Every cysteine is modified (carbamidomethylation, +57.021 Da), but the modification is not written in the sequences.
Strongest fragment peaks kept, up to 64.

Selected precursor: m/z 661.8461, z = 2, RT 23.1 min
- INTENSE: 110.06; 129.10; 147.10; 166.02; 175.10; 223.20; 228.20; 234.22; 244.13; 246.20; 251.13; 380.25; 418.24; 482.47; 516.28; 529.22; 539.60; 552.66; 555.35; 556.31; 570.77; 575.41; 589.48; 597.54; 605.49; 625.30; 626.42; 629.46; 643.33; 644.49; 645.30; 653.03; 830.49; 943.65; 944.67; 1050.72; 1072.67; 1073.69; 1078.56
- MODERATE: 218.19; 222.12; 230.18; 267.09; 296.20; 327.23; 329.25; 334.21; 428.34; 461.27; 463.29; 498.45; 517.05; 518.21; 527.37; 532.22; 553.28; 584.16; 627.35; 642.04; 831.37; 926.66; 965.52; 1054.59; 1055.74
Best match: LHELGFAHGDVK (prob. 99%)
Modified residues: none
Theoretical neutral mass: 1321.6779 Da
Mass error: -0.2 ppm
Bonds covered: 9 of 11
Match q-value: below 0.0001
Species: Toxoplasma gondii
Neutral mass: 1321.678 Da
Order not fixed by the main ion series: G5-F6, G9-D10
Peak assignments:
y11²⁺: 605.49
b2: 251.13
b3: 380.25
y10: 1072.67
y9: 943.65
y8: 830.49
prec-H2O²⁺: 653.03
y1-H2O: 129.10
y1: 147.10
y2: 246.20
a2: 223.20
y4: 418.24
y5: 555.35
y6: 626.42
y9 isotope: 944.67
y2-H2O: 228.20
Imm-H: 110.06
y10-H2O: 1054.59
y8 isotope: 831.37

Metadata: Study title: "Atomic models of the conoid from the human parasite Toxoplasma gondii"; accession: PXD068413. Sampled organism(s): Toxoplasma gondii. Enzymatic digestion was performed using trypsin. Measurements were performed with Orbitrap Eclipse as the instrument. Expect fragment mass errors of up to 0.5 m/z.